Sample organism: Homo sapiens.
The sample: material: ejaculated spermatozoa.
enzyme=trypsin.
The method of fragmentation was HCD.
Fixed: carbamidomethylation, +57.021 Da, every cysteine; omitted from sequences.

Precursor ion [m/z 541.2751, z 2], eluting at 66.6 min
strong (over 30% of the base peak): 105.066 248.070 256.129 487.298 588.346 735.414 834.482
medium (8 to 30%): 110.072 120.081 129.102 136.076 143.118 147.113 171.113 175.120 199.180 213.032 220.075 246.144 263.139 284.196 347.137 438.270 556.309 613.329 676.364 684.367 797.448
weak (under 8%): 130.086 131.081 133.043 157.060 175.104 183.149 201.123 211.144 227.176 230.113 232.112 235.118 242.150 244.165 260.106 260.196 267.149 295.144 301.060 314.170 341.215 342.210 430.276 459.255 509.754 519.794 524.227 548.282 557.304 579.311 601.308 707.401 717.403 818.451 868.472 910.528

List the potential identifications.
SCVFTGAIAR - 0.99

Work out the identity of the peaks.
120.081 = Imm-F, 133.043 = Imm-C(cam), 175.120 = y1, 220.075 = a2, 230.113 = internal TGA, 232.112 = internal CV-CO, 242.150 = internal GAI, 248.070 = b2, 260.106 = internal CV, 342.210 = y3-NH3, 347.137 = b3, 430.276 = y4, 487.298 = y5, 588.346 = y6, 717.403 = y7-H2O, 735.414 = y7, 834.482 = y8

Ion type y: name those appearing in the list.
y1, y4, y5, y6, y7 and y8.

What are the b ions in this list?
b2 and b3.

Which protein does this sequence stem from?
Testis anion transporter 1 (SLC26A8, Q96RN1), residues 408 to 417.

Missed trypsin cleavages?
Missed cleavages: none.